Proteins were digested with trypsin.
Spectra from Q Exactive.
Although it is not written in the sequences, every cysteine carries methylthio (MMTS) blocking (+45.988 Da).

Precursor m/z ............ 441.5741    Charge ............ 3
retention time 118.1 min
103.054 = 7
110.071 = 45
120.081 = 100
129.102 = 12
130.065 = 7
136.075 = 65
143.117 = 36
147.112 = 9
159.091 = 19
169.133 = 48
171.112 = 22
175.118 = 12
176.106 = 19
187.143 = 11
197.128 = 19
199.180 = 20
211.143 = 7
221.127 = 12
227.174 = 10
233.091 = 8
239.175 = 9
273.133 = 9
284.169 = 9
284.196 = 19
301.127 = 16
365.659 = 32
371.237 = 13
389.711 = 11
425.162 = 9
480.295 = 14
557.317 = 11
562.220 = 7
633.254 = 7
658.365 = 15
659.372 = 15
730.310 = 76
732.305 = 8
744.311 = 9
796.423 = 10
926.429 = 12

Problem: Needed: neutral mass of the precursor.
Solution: A neutral mass of 1321.700 Da follows from (m/z − 1.00728) × 3.

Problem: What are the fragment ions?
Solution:
y1 +R 175.118
y3 +CT 425.162
y4 +H 562.220
y5 +A 633.254
y6 +P 730.310
y6++ 365.659
y8 +PV 926.429
b2 +GL 171.112
b3 +L 284.196
a2 143.117
H immonium 110.071

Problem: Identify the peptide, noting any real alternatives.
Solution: GLLLPVPAHCTR [very high, 99%]

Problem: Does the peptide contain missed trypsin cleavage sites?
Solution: None.